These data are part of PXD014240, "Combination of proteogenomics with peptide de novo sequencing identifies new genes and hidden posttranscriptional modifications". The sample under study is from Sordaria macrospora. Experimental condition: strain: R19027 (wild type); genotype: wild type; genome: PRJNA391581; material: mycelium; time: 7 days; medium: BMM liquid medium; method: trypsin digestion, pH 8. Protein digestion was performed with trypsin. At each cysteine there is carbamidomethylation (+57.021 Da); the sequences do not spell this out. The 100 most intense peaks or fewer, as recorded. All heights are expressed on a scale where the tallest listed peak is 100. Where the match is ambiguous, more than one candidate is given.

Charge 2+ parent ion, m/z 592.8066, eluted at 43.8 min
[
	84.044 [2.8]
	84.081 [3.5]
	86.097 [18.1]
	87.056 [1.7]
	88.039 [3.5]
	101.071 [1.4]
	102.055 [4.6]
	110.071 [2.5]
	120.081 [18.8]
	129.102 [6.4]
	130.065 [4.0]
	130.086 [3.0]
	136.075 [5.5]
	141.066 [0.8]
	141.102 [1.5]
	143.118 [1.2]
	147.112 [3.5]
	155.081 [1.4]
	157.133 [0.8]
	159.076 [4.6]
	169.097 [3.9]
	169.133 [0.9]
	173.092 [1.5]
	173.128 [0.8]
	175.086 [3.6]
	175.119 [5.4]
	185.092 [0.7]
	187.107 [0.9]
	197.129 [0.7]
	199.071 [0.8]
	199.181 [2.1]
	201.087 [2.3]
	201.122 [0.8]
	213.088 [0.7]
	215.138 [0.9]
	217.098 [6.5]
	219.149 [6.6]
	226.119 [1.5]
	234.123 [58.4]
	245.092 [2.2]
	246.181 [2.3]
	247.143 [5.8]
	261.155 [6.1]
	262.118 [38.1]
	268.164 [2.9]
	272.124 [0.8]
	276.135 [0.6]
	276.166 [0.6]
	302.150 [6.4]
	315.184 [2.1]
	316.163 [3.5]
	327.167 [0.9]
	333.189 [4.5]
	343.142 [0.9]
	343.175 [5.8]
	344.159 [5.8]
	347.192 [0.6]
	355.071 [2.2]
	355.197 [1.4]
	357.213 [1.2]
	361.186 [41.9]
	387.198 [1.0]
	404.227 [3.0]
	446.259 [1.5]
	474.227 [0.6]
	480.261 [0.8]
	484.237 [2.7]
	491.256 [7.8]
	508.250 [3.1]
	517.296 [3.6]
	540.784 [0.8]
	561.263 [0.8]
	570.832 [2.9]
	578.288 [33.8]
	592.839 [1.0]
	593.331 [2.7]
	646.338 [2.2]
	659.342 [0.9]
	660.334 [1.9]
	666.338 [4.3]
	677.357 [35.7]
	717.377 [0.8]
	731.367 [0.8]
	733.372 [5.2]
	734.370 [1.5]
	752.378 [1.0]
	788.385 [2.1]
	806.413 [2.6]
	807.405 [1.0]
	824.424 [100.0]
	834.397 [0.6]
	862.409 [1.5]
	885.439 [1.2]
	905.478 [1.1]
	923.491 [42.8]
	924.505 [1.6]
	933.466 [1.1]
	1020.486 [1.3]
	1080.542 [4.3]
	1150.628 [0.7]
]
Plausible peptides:
1. NFVFVSSAGTR | 0.99
Modified residues: none
Precursor mass error: +0.1 ppm
Cleavages seen: 9 of 10
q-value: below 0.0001
Protein's organism: Sordaria macrospora
Fragment assignments: a1 87.056 | Imm-F 120.081 | int SA-H2O 141.066 | int SA 159.076 | int VS-H2O 169.097 | y1 175.119 | int VS 187.107 | int FV-CO 219.149 | a2 234.123 | b2-NH3 245.092 | int FV 247.143 | b2 262.118 | y2 276.166 | y3-NH3 316.163 | y3 333.189 | b3-H2O 343.175 | b3-NH3 344.159 | b3 361.186 | y4-NH3 387.198 | y4 404.227 | y5-NH3 474.227 | a4 480.261 | y5 491.256 | b4 508.250 | y6-NH3 561.263 | y6 578.288 | y7-H2O 659.342 | y7-NH3 660.334 | y7 677.357 | y8-H2O 806.413 | y8-NH3 807.405 | y8 824.424 | y9-H2O 905.478 | y9 923.491